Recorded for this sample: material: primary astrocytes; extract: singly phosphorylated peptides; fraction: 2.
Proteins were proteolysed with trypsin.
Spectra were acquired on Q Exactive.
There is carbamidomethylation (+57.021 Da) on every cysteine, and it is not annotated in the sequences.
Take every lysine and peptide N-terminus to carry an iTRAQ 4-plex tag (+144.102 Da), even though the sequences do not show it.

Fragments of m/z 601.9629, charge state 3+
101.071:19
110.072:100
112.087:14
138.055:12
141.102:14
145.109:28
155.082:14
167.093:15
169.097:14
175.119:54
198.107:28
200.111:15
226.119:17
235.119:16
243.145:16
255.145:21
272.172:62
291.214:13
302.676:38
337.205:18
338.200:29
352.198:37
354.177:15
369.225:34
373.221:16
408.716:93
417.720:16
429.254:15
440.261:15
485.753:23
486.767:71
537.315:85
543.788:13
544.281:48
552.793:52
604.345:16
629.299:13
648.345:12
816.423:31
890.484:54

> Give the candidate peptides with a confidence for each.
RPHS(+79.97)PDPGAQPAPPR - 99%

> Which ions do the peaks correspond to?
mz,ion
101.07,Q immonium
110.07,H immonium
112.09,R-NH3 immonium
141.10,internal-PA-CO
145.11,cleaved tag
155.08,internal-PG
169.10,internal-PA
175.12,y1
226.12,internal-QP
235.12,internal-PH
255.15,y2-NH3
272.17,y2
302.68,b4-H3PO4++
352.20,y3-NH3
354.18,internal-PGAQ
369.23,y3
408.72,b6-H3PO4++
440.26,y4
485.75,b8-H3PO4++
537.32,y5
604.35,b4-H3PO4
648.35,y6-NH3
816.42,b6-H3PO4
890.48,y9

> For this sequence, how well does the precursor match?
The calculated m/z is 601.9639, so the error is -1.7 ppm.

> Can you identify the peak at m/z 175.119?
That peak, m/z 175.119, is y1: the last residue (R), charge 1+.

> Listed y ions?
y1, y2, y3, y4, y5 and y9.

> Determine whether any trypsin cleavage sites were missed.
No missed sites.